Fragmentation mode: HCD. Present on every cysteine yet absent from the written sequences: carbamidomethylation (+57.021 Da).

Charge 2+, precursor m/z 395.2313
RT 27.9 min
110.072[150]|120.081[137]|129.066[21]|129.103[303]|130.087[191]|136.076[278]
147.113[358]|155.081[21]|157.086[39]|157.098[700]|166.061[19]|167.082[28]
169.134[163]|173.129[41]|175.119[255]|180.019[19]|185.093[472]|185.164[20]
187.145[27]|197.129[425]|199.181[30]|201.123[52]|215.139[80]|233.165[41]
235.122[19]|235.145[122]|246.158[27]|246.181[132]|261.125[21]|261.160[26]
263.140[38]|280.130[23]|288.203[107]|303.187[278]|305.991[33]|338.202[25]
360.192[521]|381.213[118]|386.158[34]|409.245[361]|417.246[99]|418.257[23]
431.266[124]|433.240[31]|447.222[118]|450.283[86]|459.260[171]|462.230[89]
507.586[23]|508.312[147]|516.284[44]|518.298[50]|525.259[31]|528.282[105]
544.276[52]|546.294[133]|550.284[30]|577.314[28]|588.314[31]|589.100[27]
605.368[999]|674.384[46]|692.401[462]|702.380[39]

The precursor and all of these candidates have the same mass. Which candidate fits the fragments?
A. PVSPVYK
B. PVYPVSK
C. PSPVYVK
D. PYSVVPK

C fits best.

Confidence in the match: very high
Annotation:
605.37  y5
157.10  a2
360.19  int(PVY)
185.09  b2
692.40  y6
197.13  int(PV)
409.25  y3
147.11  y1
129.10  y1-H2O
303.19  y5^2
136.08  immonium Y
130.09  y1-NH3
459.26  int(PVYV)
169.13  int(PV-CO)
508.31  y4
246.18  y2
235.15  int(VY-CO)
381.21  b4
447.22  int(SPVY)
544.28  b5
674.38  y6-H2O
516.28  a5
263.14  int(VY)
167.08  b2-H2O